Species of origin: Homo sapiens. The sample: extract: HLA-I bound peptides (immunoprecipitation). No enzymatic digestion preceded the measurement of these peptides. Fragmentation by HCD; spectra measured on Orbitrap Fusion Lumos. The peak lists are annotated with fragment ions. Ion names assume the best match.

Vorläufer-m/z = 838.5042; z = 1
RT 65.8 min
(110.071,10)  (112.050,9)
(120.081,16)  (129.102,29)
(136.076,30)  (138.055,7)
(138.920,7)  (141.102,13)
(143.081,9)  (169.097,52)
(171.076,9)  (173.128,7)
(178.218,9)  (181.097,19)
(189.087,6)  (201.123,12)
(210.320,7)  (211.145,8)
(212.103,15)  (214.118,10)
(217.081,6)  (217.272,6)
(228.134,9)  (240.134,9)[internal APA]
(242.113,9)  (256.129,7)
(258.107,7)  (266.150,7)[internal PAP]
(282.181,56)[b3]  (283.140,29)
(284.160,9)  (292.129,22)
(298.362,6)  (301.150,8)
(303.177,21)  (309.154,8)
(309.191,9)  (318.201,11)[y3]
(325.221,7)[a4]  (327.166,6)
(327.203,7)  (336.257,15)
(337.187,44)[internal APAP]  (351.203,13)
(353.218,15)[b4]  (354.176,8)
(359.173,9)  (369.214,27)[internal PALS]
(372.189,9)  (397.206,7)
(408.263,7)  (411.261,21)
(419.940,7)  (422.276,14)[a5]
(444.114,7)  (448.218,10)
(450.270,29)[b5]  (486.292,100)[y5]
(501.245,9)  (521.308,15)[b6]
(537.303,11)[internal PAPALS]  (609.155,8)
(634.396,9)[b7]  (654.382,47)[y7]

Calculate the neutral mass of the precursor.
837.497 Da. Working: subtract the proton mass 1.00728 from the m/z, then multiply by 1.

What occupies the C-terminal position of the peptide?
Valine, symbol V.

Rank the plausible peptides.
IAPAPALSV
Est. probability: 0.99

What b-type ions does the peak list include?
b3, b4, b5, b6 and b7.